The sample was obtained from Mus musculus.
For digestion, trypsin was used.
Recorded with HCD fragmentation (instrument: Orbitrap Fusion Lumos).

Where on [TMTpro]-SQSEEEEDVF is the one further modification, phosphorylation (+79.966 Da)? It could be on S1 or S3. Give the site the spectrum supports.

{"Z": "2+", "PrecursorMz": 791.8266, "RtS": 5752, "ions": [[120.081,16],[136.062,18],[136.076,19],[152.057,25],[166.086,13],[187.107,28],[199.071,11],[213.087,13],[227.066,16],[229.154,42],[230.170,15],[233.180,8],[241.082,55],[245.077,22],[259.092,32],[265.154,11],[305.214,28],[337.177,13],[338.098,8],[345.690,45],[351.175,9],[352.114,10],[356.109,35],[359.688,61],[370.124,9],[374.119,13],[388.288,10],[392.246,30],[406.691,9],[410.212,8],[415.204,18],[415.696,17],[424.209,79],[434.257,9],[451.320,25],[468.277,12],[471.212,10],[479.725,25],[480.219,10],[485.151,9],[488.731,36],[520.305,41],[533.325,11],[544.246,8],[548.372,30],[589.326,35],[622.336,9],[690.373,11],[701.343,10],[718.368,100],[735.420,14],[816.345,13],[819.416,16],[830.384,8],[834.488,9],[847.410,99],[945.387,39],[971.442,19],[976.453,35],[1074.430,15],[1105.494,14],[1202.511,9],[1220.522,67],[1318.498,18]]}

The ions b1 at 392.246 and b2 at 520.305 fit S3 and not S1. With the modification at S3, the peptide reads [TMTpro]-SQS[Phospho]EEEEDVF.

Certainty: 0.99
Annotated peaks:
mz,ion
120.081,immonium F
166.086,y1
265.154,y2
305.214,cleaved tag
356.109,int EED-H2O
374.119,int EED
392.246,b1
520.305,b2
589.326,b3-H3PO4
718.368,b4-H3PO4
816.345,b4
847.410,b5-H3PO4
945.387,b5
976.453,b6-H3PO4
1074.430,b6
1105.494,b7-H3PO4
1220.522,b8-H3PO4
1318.498,b8